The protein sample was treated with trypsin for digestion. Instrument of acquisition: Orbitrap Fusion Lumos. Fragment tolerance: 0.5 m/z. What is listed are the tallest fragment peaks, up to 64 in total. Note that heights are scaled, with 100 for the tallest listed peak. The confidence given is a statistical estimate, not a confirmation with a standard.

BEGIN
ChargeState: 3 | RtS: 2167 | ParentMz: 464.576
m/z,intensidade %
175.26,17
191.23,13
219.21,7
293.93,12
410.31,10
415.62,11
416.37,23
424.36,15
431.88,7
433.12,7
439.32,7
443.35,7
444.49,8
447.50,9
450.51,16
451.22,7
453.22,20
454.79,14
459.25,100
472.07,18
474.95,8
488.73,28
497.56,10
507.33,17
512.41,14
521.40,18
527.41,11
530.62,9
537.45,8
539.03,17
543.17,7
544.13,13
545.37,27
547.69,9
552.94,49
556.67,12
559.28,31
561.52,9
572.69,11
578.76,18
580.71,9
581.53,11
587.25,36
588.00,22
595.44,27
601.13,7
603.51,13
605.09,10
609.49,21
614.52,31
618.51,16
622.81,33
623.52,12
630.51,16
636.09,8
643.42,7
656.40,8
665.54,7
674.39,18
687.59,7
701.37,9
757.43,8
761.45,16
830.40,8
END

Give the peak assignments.
175.26 is y1 +R, 416.37 is y3 +QL, 545.37 is y4 +E, 674.39 is y5 +E, 761.45 is y6 +S, 454.79 is y7²⁺ +F, 561.52 is y9²⁺ +RG, 424.36 is b7²⁺, 488.73 is b8²⁺ +E, 552.94 is b9²⁺ +Q, 609.49 is b10²⁺ +L, 656.40 is y5-H2O, 410.31 is b3-NH3

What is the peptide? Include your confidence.
NRRGFSEEQLR
Confidence: 0.99

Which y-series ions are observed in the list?
y1, y3, y4, y5, y6, y7 and y9.